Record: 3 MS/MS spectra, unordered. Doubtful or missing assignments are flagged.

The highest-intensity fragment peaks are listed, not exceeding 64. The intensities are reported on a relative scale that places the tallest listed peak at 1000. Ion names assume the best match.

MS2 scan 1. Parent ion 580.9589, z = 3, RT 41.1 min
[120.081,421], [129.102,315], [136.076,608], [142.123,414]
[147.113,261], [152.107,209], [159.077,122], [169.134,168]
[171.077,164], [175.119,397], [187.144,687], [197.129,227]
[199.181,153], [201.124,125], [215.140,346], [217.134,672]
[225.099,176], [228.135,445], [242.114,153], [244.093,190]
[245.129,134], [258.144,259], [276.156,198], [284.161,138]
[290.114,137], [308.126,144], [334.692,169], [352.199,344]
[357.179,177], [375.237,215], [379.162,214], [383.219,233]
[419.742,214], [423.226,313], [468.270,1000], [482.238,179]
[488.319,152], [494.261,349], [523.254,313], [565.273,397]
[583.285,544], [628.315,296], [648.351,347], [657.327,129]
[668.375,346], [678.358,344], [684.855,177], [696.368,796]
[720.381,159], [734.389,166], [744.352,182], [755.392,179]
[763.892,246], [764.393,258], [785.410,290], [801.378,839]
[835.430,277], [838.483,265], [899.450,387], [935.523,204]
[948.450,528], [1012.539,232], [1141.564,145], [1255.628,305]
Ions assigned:
- y7, 801.378
- b7, 696.368
- a2, 187.144
- int. PF-CO, 217.134
- imm(Y), 136.076
- b6, 583.285
- y8, 948.450
- imm(F), 120.081
- b6-H2O, 565.273
- y4, 494.261
- b2, 215.140
- a7, 668.375
- b7-H2O, 678.358
- b3, 352.199
- y1-H2O, 129.102
- y3, 423.226
- y9^2+, 523.254
- y1, 147.113
- y2-H2O, 258.144
- b2-H2O, 197.129
- int. GSYA, 379.162
- y2, 276.156
- y6, 744.352
- int. HS, 225.099
- y10-NH3, 1141.564
- int. GSY, 308.126
- int. GSY-H2O, 290.114
- int. PF, 245.129
- y5, 657.327
Candidates, best first:
#1 TLHSSGLPFGSYAFEK [near certain, 99%]

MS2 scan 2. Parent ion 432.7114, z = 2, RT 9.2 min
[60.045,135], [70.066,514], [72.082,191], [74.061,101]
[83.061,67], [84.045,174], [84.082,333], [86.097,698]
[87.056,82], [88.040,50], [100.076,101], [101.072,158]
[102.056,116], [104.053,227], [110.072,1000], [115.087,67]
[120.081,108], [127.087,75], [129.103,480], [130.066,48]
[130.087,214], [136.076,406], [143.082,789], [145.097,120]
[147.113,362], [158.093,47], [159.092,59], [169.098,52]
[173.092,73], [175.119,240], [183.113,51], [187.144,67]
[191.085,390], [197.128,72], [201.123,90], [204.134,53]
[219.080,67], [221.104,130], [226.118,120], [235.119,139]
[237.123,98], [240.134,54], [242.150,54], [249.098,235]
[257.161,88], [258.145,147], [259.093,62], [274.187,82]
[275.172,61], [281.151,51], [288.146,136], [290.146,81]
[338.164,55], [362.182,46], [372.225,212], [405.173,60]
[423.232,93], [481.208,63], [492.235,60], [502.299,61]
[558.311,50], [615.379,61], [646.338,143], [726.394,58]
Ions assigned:
- imm(L/I), 86.097
- y1-H2O, 129.103
- a2, 191.085
- y1, 147.113
- imm(K-NH3), 84.082
- imm(M), 104.053
- y1-NH3, 130.087
- imm(E-H2O), 84.045
- imm(Q), 101.072
- y2-NH3, 258.145
- y5, 646.338
- a1, 60.045
- imm(E), 102.056
- y2-H2O, 257.161
- b2, 219.080
- y2, 275.172
Candidates, best first:
#1 SMEELQK [likely, 70%]

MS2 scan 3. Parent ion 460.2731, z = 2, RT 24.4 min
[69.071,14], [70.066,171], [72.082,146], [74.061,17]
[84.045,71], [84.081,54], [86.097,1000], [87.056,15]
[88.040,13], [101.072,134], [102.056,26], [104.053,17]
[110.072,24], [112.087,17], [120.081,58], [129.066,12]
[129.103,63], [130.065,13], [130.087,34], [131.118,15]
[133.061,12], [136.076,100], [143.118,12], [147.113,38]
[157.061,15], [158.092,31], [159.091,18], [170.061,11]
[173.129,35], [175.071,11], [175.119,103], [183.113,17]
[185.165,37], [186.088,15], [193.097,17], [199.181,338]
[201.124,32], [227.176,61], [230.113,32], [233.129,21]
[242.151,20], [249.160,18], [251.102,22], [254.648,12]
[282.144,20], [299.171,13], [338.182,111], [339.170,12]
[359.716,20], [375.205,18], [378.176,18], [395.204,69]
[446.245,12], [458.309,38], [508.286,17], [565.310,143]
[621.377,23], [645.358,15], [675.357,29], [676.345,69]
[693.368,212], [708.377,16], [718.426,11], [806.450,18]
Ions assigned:
- imm(L/I), 86.097
- a2, 199.181
- y6, 693.368
- y5, 565.310
- imm(Q), 101.072
- y2, 338.182
- y1, 175.119
- imm(Y), 136.076
- imm(Q-NH3), 84.045
- y6-NH3, 676.345
- y3, 395.204
- b2, 227.176
- y1-NH3, 158.092
- int. IQ, 242.151
- y3-NH3, 378.176
- y7, 806.450
- imm(R-NH3), 112.087
- y4, 508.286
- int. QG, 186.088
- int. IQG, 299.171
- y4^2+, 254.648
Candidates, best first:
#1 LIQGLGYR [near certain, 99%]

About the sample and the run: The sample derives from Mus musculus. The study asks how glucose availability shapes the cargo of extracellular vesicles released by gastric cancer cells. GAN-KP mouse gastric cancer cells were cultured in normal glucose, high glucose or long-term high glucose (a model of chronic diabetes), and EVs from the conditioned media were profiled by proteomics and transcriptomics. Sample details: strain: GAN-KP gastric cancer cells; material: extracellular vesicles from conditioned medium. The peptides come from proteins digested with trypsin. Run on Q Exactive.